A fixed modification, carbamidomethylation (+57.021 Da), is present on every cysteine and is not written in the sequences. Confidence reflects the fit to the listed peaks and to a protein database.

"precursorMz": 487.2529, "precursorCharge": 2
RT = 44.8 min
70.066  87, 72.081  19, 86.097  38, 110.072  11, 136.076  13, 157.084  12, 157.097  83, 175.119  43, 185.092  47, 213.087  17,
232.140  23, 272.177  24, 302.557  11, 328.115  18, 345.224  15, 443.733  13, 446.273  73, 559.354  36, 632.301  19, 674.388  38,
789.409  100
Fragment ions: y1+ = 175.12; y3+ = 345.22; y4+ = 446.27; y5+ = 559.35; y6+ = 674.39; y7+ = 789.41; y8++ = 443.73; b2+ = 185.09; a2+ = 157.10; PD internal = 213.09; PDD internal = 328.12; imm(P) = 70.07; imm(L/I) = 86.10
First choice: SPDDITGLR
How sure: high, 99%
Modified residues: none; Theoretical neutral mass: 972.4876 Da; Backbone bonds with an ion: 7 of 8; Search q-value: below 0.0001; Observed mass: 972.491 Da; Residues whose order the peaks leave open: G7-L8

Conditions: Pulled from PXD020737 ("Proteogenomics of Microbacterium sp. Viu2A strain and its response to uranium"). Biological source: Microbacterium sp. Proteins separated briefly by SDS-PAGE, excised as polyacrylamide bands, trypsin-digested; peptides analysed by nanoLC-MS/MS on a Q Exactive HF with a 180-min gradient. Sample conditions: strain: Viu2A. enzyme=trypsin. Instrument of acquisition: Q Exactive HF.